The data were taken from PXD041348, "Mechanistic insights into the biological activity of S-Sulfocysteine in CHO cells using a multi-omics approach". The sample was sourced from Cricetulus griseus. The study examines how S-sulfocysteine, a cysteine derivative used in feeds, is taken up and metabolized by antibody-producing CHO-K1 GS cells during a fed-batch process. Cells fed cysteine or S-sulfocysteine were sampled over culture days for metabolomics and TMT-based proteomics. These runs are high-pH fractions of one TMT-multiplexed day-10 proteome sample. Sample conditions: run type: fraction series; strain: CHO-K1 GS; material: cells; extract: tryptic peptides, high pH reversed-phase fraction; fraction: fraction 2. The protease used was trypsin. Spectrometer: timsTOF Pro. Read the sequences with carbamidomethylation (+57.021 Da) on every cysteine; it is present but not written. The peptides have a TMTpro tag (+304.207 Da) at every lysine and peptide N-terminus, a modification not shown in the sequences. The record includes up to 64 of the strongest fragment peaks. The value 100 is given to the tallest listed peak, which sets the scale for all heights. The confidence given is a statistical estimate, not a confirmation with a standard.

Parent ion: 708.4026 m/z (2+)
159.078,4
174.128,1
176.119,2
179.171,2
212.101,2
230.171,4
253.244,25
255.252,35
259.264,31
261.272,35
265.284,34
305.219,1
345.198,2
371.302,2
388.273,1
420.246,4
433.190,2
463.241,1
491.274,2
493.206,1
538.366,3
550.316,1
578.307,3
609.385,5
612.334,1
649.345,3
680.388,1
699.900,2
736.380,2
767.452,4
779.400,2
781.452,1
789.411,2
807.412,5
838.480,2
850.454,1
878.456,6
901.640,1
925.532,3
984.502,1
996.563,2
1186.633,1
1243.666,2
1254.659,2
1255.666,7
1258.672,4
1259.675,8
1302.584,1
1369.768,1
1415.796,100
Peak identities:
m/z 609.385: y(3)
m/z 767.452: y(5)
m/z 838.480: y(6)
m/z 925.532: y(7)
m/z 996.563: y(8)
m/z 420.246: b(1)
m/z 491.274: b(2)
m/z 578.307: b(3)
m/z 649.345: b(4)
m/z 736.380: b(5)
m/z 807.412: b(6)
m/z 878.456: b(7)
m/z 789.411: b(6)-18
m/z 550.316: a(3)
m/z 850.454: a(7)
m/z 699.900: precursor-17^2+
m/z 1415.796: precursor
Proposed peptide: DASASAASK (prob. 90%)
Chemical formula: C47[13C]14H104N12[15N]4O21
Explained intensity: 40%
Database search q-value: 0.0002
Residues whose order the peaks leave open: S8-K9